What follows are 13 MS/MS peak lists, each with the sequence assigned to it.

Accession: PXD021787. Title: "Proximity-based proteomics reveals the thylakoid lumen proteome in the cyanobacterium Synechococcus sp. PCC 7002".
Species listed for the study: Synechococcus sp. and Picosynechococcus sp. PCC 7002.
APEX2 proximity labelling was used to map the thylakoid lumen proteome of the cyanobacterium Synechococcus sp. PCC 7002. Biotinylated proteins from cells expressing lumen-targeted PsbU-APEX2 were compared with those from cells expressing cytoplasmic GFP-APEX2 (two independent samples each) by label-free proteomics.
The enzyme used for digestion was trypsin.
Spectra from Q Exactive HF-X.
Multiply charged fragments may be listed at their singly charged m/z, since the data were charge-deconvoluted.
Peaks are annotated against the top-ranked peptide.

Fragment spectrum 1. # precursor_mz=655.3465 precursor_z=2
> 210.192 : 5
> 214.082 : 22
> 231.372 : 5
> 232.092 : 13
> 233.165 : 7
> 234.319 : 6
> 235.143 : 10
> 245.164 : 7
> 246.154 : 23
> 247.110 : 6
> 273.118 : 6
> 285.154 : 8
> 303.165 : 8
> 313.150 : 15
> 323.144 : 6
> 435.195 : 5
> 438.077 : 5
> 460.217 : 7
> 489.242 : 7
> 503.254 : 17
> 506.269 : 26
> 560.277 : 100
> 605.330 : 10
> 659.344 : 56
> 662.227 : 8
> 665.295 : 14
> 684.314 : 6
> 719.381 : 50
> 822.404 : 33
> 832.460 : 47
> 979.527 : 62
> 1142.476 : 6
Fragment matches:
b3-18: 214.082
b3: 232.092
y2: 246.154
b4-18: 313.150
b5-18: 460.217
y4-17: 489.242
y4: 506.269
y5: 605.330
y6: 719.381
y7: 832.460
y8: 979.527
Peptide matches:
  SGSVFINVPYAR, near certain, 99%

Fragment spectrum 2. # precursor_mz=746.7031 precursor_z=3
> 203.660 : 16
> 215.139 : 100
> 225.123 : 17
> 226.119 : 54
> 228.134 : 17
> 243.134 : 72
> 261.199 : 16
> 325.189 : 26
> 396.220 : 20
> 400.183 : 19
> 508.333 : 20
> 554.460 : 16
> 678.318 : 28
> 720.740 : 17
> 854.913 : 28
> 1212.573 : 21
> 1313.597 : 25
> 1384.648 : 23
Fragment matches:
a2: 215.139
b2-18: 225.123
internal PQ: 226.119
internal QV: 228.134
b2: 243.134
internal PQV: 325.189
internal SSPQ: 400.183
y6: 678.318
y15^2+: 854.913
y10: 1212.573
y11: 1313.597
y12: 1384.648
Peptide matches:
  ELISSPQVATYDQKPEM[+15.9949]SAK, very likely, 90%

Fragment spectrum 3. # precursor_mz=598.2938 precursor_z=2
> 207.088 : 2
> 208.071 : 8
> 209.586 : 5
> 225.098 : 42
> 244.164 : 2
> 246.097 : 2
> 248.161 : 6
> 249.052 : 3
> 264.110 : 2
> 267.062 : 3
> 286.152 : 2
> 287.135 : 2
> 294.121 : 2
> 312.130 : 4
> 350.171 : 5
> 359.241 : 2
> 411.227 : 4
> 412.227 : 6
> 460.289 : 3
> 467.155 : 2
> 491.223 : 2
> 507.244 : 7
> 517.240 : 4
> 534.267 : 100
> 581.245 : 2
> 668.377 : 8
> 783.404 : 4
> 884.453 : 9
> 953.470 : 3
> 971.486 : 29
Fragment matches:
b2-18: 207.088
b2: 225.098
b3-18: 294.121
b3: 312.130
y3: 359.241
y4: 460.289
y6: 668.377
y7: 783.404
y8: 884.453
y9-18: 953.470
y9: 971.486
Peptide matches:
  SHSTDAHTLAR, near certain, 99%

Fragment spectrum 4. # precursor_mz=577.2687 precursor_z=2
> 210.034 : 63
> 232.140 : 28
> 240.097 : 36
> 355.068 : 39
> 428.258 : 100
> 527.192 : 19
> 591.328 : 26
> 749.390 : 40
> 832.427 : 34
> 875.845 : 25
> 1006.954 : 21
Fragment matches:
y2: 232.140
b2-18: 240.097
y4: 428.258
y5: 591.328
y7: 749.390
y8-64: 832.427
Peptide matches:
  EQM[+15.9949]GTYPVGR, very likely, 90%

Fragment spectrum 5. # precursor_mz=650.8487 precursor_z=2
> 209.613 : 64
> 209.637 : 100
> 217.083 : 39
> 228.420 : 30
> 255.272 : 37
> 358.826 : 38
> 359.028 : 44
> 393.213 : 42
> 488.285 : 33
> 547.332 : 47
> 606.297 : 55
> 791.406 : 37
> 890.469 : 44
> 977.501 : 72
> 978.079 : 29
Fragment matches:
b4-18: 393.213
y4: 547.332
y6: 791.406
y7: 890.469
y8: 977.501
Peptide matches:
  [-17.0265]-QLVSVDEPFKR, very likely, 90%

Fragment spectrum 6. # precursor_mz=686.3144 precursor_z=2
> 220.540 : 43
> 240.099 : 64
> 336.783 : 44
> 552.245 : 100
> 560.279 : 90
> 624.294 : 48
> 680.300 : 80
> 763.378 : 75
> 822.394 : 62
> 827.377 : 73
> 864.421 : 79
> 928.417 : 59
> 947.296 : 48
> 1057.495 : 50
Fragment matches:
y4: 552.245
y5: 680.300
y6-64: 763.378
y6: 827.377
y7-64: 864.421
y7: 928.417
Peptide matches:
  SVEQTFQEM[+15.9949]TR, very likely, 90%

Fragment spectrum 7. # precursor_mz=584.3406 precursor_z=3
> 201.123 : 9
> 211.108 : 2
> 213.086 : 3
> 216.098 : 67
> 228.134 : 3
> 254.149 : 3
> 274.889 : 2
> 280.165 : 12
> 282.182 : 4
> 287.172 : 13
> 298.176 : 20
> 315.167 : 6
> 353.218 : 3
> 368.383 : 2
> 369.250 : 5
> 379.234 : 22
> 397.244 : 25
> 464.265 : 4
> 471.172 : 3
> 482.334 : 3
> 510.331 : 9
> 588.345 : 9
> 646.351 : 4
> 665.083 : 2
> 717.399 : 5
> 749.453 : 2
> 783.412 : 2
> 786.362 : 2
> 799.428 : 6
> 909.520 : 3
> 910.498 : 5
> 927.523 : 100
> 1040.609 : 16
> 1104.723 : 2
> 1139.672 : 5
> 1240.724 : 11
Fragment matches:
internal VT: 201.123
b3: 216.098
internal GAV: 228.134
internal PVT-18: 280.165
a4: 287.172
internal PVT: 298.176
b4: 315.167
internal VPVT: 397.244
y8^2+: 464.265
internal PVTVI: 510.331
y5: 588.345
y8-18: 909.520
y8-17: 910.498
y8: 927.523
y9: 1040.609
y10: 1139.672
y11: 1240.724
Peptide matches:
  SGAVPVTVIPLEGDRLK, near certain, 99%

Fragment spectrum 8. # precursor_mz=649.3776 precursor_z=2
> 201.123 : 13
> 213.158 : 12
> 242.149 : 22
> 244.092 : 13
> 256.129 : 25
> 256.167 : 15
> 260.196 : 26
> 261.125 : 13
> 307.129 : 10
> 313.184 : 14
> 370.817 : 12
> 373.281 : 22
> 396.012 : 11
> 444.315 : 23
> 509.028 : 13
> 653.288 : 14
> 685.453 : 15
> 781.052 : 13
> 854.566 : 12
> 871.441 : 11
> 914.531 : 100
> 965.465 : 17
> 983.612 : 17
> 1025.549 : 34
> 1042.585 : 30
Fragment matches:
internal IQ: 242.149
internal QD: 244.092
b3: 256.167
y2: 260.196
internal AIQ: 313.184
y3: 373.281
y4: 444.315
y6: 685.453
y8: 914.531
y9-17: 1025.549
y9: 1042.585
Peptide matches:
  AAIQDNLQALLK, near certain, 99%

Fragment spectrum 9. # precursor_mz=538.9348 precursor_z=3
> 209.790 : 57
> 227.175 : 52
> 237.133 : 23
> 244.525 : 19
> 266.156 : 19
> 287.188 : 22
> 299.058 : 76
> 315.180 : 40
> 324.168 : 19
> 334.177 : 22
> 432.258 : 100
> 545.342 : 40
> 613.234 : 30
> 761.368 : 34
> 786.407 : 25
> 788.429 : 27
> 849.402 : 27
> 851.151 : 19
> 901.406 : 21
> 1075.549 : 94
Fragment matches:
b2: 237.133
b3: 324.168
y4: 432.258
y5: 545.342
y8: 788.429
Peptide matches:
  VHSEC[+57.0215]LTGDALGSLR, very likely, 90%

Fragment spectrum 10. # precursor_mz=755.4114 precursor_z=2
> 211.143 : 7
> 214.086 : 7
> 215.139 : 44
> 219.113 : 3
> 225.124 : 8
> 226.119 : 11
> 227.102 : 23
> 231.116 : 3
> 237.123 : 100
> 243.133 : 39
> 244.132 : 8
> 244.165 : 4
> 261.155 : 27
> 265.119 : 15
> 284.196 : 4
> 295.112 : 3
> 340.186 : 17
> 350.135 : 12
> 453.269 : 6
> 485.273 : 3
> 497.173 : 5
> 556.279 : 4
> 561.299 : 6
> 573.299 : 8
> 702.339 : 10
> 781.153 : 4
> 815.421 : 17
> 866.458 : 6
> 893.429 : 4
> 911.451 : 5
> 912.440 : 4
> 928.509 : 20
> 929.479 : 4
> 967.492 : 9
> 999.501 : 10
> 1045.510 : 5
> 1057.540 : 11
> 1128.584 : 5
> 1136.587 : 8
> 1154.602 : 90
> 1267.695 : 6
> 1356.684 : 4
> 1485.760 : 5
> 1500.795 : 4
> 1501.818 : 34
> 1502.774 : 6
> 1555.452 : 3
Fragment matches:
internal LP: 211.143
a2: 215.139
b2-18: 225.124
internal PE: 227.102
b2: 243.133
y2: 244.165
internal LPE: 340.186
b4: 453.269
y6: 573.299
y7: 702.339
y8: 815.421
y9: 928.509
y10: 1057.540
y11-18: 1136.587
y11: 1154.602
y12: 1267.695
Peptide matches:
  EILPELLEQGGSPK, near certain, 99%

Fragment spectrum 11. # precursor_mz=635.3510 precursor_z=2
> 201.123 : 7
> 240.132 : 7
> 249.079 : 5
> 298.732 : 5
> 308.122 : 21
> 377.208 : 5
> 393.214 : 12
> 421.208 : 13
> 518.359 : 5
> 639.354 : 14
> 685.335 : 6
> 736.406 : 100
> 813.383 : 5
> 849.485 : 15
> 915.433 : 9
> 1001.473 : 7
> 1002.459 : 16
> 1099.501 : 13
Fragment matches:
b2: 201.123
b3-18: 240.132
internal SGY: 308.122
a4: 393.214
b4: 421.208
y7: 639.354
y8: 736.406
y9: 849.485
Peptide matches:
  ISGYLPPGGPGVR, very likely, 90%

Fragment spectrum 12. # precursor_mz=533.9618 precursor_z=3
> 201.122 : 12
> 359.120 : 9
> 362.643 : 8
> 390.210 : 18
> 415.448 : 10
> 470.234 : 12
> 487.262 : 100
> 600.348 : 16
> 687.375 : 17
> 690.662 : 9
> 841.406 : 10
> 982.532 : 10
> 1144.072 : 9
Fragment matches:
internal IS: 201.122
internal DEN: 359.120
y3: 390.210
y4-17: 470.234
y4: 487.262
y5: 600.348
y6: 687.375
b9-18: 982.532
Peptide matches:
  LKDENISLSLPSQR, very likely, 90%

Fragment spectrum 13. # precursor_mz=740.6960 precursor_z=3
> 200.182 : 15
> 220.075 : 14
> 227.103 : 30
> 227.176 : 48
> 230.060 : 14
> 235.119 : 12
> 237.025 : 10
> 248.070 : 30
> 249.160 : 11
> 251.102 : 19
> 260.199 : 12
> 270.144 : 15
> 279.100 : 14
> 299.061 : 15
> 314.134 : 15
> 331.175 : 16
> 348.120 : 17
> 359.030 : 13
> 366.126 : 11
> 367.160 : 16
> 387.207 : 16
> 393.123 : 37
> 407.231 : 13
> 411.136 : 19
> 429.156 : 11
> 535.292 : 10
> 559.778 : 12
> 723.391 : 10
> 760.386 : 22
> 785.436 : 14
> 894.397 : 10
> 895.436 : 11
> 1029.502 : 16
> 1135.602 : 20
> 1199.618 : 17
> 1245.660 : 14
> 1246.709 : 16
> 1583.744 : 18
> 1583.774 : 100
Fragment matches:
b2: 227.176
y2: 260.199
internal PES: 314.134
b3: 387.207
internal C[+57.0215]SY-18: 393.123
y3: 407.231
internal C[+57.0215]SY: 411.136
y4: 535.292
y6: 785.436
y8: 1029.502
y10: 1199.618
y14: 1583.774
Peptide matches:
  LLC[+57.0215]SYPESAGLEDHLQM[+15.9949]IK, near certain, 99%